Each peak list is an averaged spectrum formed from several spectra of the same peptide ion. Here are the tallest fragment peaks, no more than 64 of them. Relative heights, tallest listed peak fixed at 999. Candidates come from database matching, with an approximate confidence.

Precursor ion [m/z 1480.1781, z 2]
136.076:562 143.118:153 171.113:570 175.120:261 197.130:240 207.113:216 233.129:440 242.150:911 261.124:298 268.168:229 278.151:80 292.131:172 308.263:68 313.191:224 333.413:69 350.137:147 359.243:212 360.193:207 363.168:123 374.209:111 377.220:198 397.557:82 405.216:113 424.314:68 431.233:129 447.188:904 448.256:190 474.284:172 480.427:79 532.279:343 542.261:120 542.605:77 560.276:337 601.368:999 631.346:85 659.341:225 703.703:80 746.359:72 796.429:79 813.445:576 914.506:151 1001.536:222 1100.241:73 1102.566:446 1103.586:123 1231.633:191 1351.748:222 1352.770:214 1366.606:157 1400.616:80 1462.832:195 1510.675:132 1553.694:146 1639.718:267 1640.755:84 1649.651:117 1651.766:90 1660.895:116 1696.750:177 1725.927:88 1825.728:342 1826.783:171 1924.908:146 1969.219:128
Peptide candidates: {"GLAYAPYADLVWC[Glutathione]ETSTPDLELAR": "99%"}
Calculated monoisotopic mass: 2958.3416 Da | Share of listed intensity explained: 62% | From protein: Isocitrate lyase (aceA, P0A9G6) | Position in protein: 276-299 | Protein's organism: Escherichia coli
Peak labels:
ion	m/z
Imm-Y	136.076
a2	143.118
b2	171.113
y1	175.120
int. PY-CO	233.129
b3	242.150
int. PY	261.124
int. YAD	350.137
y3	359.243
a4	377.220
b4	405.216
int. PYAD	447.188
int. PYADL	560.276
y5	601.368
int. PYADLV	659.341
y7-NH3	796.429
y7	813.445
y8	914.506
y9	1001.536
y10	1102.566
y10 iso1	1103.586
y11	1231.633
y12	1639.718
y13	1825.728
y14	1924.908

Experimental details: The sample derives from Escherichia coli. The peptide ions were fragmented by HCD.